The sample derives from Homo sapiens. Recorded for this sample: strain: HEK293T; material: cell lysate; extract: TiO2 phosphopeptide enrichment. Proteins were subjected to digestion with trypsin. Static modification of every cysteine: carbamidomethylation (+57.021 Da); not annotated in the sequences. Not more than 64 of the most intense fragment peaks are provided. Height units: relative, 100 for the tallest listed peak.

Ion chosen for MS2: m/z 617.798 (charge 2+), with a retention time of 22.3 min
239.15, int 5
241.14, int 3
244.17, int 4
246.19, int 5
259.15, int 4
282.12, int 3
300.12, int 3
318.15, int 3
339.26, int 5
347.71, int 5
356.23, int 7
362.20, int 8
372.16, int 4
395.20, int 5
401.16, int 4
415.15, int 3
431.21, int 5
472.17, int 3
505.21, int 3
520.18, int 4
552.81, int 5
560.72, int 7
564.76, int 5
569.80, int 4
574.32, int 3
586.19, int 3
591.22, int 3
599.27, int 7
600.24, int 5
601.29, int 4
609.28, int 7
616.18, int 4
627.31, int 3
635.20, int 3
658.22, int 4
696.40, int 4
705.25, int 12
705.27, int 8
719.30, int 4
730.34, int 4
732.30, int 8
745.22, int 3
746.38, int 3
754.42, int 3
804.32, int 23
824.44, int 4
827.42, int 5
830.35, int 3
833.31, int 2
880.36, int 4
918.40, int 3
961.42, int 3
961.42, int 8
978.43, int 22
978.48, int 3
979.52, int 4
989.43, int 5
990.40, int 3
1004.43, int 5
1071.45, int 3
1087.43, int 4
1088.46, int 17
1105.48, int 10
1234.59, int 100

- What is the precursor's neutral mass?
  (m/z − 1.00728) × 2 = 1233.581 Da.

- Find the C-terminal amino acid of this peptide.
  Lysine, K.

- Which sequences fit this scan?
  KQVFDQY[+79.9663]VK, probability 99%

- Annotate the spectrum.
  1234.59 (parent) | 978.43 (y(7)) | 732.30 (y(5)) | 356.23 (b(3)) | 609.28 (parent-NH3(2+)) | 600.24 (y(4)-NH3) | 239.15 (b(2)-H2O) | 601.29 (b(5)-NH3) | 1071.45 (b(8)-NH3) | 746.38 (b(6)) | 586.19 (int(DQY[+79.9663]V))

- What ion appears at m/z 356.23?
  For m/z 356.23, the assignment is b(3): the first 3 residues (KQV), charge 1+.